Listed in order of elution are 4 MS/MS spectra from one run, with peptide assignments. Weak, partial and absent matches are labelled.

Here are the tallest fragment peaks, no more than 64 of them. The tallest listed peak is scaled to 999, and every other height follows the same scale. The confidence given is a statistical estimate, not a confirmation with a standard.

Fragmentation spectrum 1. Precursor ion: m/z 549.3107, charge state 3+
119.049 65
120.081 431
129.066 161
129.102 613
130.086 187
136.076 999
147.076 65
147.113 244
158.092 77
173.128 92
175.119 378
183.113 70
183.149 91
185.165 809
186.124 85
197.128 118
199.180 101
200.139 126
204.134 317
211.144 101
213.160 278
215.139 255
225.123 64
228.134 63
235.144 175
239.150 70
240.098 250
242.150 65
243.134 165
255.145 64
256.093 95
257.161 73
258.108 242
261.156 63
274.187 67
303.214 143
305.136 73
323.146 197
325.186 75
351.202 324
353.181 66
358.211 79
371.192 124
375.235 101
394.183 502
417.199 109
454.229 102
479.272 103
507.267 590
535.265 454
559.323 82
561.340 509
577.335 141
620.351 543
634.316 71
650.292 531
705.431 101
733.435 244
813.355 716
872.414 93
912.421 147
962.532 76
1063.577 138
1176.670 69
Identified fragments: Imm-F 120.08 | y1-H2O 129.10 | y1-NH3 130.09 | y1 147.11 | a2 185.17 | y2-H2O 186.12 | y2 204.13 | b2 213.16 | y3 351.20 | LEQ-H2O internal 353.18 | LEQ internal 371.19 | y5 577.34 | y6 705.43 | y8 962.53 | y9 1063.58 | y10 1176.67
Peptide call: VLEQLTEQKP(ox)IFGK (fair, 70%)

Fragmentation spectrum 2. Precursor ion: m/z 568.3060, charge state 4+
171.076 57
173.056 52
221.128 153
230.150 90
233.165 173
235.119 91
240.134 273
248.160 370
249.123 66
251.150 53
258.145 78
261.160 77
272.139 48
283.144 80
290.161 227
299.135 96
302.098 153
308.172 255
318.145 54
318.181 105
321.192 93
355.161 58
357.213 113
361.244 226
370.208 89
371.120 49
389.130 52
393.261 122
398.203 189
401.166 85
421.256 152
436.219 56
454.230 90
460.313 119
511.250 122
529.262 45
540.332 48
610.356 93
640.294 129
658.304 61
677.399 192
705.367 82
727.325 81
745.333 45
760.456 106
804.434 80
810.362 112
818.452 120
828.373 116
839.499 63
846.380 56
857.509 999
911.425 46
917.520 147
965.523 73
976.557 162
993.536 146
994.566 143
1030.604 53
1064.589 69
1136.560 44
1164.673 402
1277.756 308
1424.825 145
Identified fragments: N(deam)G internal 173.06 | TF-CO internal 221.13 | a2 230.15 | FI-CO internal 233.17 | HP internal 235.12 | b2-H2O 240.13 | y2 248.16 | TF internal 249.12 | IH internal 251.15 | b2 258.15 | FI internal 261.16 | PSN internal 299.14 | N(deam)GE internal 302.10 | GIH internal 308.17 | FIG internal 318.18 | b3 357.21 | y3 361.24 | N(deam)GES internal 389.13 | PSNV internal 398.20 | VN(deam)GE internal 401.17 | IGIH internal 421.26 | b4-H2O 454.23 | y4 460.31 | b5-H2O 511.25 | b5 529.26 | PSNVVL internal 610.36 | b6-H2O 640.29 | b6 658.30 | b7-H2O 727.33 | b7 745.33 | y7 760.46 | b8-H2O 828.37 | y8-H2O 839.50 | b8 846.38 | y8 857.51 | y9-H2O 976.56 | y9 994.57 | y11 1164.67 | y12 1277.76 | y13 1424.83
Peptide call: EKVN(deam)GESTFIGIHPSNVVLTK (firm, 98%)

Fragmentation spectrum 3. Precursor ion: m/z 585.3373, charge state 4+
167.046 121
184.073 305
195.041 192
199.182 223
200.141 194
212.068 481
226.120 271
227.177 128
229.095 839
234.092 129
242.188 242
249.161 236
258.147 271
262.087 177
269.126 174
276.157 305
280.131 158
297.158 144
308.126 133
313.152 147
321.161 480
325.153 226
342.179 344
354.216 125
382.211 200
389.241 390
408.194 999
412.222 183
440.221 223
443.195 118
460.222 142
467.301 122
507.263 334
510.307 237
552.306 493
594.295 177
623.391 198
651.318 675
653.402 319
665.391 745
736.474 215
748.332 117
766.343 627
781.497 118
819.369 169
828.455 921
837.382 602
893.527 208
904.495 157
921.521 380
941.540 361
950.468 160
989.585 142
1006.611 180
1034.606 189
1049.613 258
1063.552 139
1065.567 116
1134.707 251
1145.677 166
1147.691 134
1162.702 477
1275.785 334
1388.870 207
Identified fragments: b2 242.19 | PGN internal 269.13 | PQS internal 313.15 | y2 321.16 | PGNI internal 382.21 | y3 408.19 | PQSV internal 412.22 | b4 467.30 | y4 507.26 | y5 594.30 | y6 651.32 | b6 653.40 | y7-H2O 748.33 | y7 766.34 | b7 781.50 | y8-H2O 819.37 | y8 837.38 | y9 950.47 | b10 1049.61 | y10 1063.55 | a11 1134.71 | b11-NH3 1145.68 | b11 1162.70 | b12 1275.79 | b13 1388.87
Peptide call: KLPQSVKPGNIILIADGSVSC(pam)K (fair, 75%)

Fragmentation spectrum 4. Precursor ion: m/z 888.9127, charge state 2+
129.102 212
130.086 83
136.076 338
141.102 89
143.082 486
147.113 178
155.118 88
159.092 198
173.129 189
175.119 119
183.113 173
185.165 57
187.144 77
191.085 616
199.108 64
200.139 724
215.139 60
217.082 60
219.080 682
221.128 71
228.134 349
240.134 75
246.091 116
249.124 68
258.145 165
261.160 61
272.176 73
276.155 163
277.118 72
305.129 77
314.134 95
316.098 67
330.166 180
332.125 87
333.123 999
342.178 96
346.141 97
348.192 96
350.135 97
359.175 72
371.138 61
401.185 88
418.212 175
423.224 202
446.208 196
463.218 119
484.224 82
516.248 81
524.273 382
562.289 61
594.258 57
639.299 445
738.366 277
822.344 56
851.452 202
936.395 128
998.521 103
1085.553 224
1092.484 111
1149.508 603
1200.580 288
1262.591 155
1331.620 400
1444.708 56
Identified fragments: y1-H2O 129.10 | y1-NH3 130.09 | y1 147.11 | a2 191.09 | NI-CO internal 200.14 | DT internal 217.08 | b2 219.08 | TF-CO internal 221.13 | NI internal 228.13 | MN internal 246.09 | TF internal 249.12 | y2-H2O 258.15 | FL internal 261.16 | y2 276.16 | FE internal 277.12 | a3 305.13 | b3-NH3 316.10 | N(deam)SF-H2O internal 332.13 | b3 333.12 | SFL internal 348.19 | N(deam)SF internal 350.14 | MNI internal 359.18 | a4 418.21 | y3 423.22 | b4 446.21 | N(deam)SFL internal 463.22 | y4 524.27 | y5 639.30 | y6 738.37 | y7 851.45 | y8 998.52 | y9 1085.55 | y10 1200.58 | y11 1331.62 | y12 1444.71
Peptide call: SMNIMN(deam)SFLVDTFEK (firm, 99%)

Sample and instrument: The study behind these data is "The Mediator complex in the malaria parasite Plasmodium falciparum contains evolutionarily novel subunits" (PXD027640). Material from Plasmodium falciparum 3D7 was analysed. The study asks whether Plasmodium falciparum has a Mediator complex. It identifies interaction partners of the conserved Mediator subunit PfMed31 by co-immunoprecipitation of HA-tagged PfMed31 from parasites, followed by mass spectrometry. Only one pull-down run is deposited. Experimental condition: strain: 3D7; genotype: PfMed31 HA-tagged; treatment: bait: PfMed31-HA. Digestion protease: trypsin. The instrument in this experiment was Q Exactive.